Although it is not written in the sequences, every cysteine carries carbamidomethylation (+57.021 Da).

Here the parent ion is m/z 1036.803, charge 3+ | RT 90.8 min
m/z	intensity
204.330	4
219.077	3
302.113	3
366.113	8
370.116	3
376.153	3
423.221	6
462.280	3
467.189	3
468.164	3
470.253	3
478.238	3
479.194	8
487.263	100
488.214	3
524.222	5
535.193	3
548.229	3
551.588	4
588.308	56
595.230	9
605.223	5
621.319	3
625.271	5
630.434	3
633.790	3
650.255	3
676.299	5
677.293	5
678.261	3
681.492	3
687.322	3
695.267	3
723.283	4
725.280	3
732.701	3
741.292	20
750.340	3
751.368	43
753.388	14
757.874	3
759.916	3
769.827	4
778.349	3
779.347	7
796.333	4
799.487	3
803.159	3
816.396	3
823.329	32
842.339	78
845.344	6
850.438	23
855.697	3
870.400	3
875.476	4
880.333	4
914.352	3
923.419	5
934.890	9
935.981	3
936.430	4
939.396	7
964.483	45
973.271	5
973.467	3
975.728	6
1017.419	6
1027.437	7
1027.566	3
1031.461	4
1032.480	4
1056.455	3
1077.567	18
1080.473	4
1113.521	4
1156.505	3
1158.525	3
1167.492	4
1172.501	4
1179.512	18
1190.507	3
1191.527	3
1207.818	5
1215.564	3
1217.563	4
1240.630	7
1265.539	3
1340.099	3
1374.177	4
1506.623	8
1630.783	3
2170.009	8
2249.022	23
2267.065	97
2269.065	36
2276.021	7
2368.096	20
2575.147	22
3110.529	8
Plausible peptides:
#1 SMM[+15.9949]LDFTPPEVSEDCLYLNVYTPSQR: 0.90
#2 SM[+15.9949]MLDFTPPEVSEDCLYLNVYTPSQR: 0.10
Modifications: oxidation on M3; Calculated monoisotopic mass: 3107.3926 Da; Bonds covered: 13 of 25; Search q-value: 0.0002; Measured neutral mass: 3107.387 Da; Order taken from the database: S1-M2, D5-F6, P9-L16, P23-R26
Annotation, assuming the first:
219.077 → b2
302.113 → b3-CH4SO
366.113 → b3
376.153 → M[+15.9949]LD internal
423.221 → PPEV internal
479.194 → b4
487.263 → y4
588.308 → y5
677.293 → b6-CH4SO
723.283 → b6-H2O
741.292 → b6
751.368 → y6
842.339 → b7
850.438 → y7
870.400 → y14-H2O²⁺
939.396 → b8
964.483 → y8
1077.567 → y9
1240.630 → y10
2170.009 → y18
2249.022 → y19-H2O
2267.065 → y19
2368.096 → y20

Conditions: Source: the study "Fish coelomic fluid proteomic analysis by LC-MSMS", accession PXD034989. Digestion enzyme: trypsin. Acquisition was done on timsTOF Pro.